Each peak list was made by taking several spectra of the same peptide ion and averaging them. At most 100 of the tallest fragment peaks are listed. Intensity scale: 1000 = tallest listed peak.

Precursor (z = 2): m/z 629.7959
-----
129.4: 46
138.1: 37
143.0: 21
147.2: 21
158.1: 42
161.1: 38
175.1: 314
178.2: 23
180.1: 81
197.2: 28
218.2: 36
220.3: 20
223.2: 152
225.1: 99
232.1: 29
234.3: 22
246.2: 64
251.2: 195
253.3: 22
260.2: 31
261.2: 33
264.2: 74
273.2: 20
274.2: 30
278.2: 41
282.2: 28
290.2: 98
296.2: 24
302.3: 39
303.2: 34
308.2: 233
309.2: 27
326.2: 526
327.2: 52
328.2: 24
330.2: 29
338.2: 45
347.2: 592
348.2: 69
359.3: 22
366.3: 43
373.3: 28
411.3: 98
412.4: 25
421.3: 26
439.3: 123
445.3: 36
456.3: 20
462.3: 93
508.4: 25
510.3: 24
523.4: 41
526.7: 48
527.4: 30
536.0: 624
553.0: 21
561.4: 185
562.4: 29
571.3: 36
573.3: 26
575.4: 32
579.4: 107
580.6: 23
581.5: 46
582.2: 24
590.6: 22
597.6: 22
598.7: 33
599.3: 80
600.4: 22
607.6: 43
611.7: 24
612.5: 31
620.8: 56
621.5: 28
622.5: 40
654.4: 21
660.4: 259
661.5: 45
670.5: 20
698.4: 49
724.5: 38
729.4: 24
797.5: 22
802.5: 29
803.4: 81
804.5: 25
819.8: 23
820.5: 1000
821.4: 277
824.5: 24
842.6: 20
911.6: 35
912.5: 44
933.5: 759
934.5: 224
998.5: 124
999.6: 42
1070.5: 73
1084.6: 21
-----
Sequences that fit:
1. TSHLC(cam)VVDGDR, 99%
Mods: carbamidomethylation on C5
Molecular formula: C50H83N17O19S
Theoretical neutral mass: 1257.5772 Da
Matched intensity: 70%
Order not fixed by the main ion series: none
Identified fragments: a2 = 161.1, y1 = 175.1, y2-NH3 = 273.2, y2 = 290.2, b3-H2O = 308.2, b3 = 326.2, y3-NH3 = 330.2, y3 = 347.2, a4 = 411.3, b4-H2O = 421.3, b4 = 439.3, y4 = 462.3, y9++ = 536.0, y5 = 561.4, y5 isotope = 562.4, y10++ = 579.4, b5 = 599.3, b5 isotope = 600.4, y6 = 660.4, y6 isotope = 661.5, a6 = 670.5, b6 = 698.4, b7 = 797.5, y7-H2O = 802.5, y7-NH3 = 803.4, y7-NH3 isotope = 804.5, y7 = 820.5, y7 isotope = 821.4, b8 = 912.5, y8 = 933.5, y8 isotope = 934.5, y9 = 1070.5, b10 = 1084.6

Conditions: Sample origin: Zea mays. The technique used to fragment the peptides was HCD. Fragment masses are of low resolution, good to about 0.5 m/z.